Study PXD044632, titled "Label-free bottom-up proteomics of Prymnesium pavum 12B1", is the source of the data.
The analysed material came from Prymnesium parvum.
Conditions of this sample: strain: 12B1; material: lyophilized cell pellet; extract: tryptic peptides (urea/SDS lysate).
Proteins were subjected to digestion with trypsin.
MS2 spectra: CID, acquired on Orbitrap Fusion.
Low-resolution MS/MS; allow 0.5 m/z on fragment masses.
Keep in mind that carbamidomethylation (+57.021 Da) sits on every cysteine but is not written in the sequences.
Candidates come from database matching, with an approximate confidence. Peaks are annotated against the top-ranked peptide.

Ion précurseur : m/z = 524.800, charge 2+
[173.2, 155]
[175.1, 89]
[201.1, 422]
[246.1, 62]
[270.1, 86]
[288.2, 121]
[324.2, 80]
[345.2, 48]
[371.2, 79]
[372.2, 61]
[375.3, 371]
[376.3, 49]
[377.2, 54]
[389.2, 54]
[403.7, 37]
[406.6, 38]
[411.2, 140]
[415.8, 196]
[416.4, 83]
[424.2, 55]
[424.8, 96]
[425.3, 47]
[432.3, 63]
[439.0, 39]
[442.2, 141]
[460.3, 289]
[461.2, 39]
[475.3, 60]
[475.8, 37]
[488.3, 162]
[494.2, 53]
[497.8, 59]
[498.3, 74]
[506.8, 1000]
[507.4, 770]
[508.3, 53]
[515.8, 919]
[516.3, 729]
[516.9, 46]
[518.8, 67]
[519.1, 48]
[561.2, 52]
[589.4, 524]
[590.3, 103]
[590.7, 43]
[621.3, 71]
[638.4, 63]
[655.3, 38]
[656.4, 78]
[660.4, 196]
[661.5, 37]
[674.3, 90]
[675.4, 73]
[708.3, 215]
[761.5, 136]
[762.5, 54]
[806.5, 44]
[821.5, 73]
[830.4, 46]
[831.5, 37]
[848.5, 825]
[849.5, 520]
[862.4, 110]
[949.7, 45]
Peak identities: {"173.2": "a2", "175.1": "y1", "201.1": "b2", "270.1": "b3-18", "288.2": "b3 or y2", "371.2": "b4-18", "375.3": "y3", "376.3": "y3 M+1", "389.2": "b4", "415.8": "y8-18^2+", "424.8": "y8^2+", "432.3": "a5", "442.2": "b5-18", "460.3": "b5", "461.2": "b5 M+1", "475.3": "y9^2+", "488.3": "y4", "515.8": "parent-18^2+", "561.2": "b6", "589.4": "y5", "590.3": "y5 M+1", "656.4": "b7-18", "660.4": "y6", "661.5": "y6 M+1", "674.3": "b7", "761.5": "y7", "762.5": "y7 M+1", "848.5": "y8", "849.5": "y8 M+1", "949.7": "y9"}
Proposed peptide: VTSTATISLR - 99%
Modified residues: none
Calculated mass: 1047.5924 Da
Matched intensity: 57%
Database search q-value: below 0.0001
Organism: Prymnesium parvum
Measured neutral mass: 1047.585 Da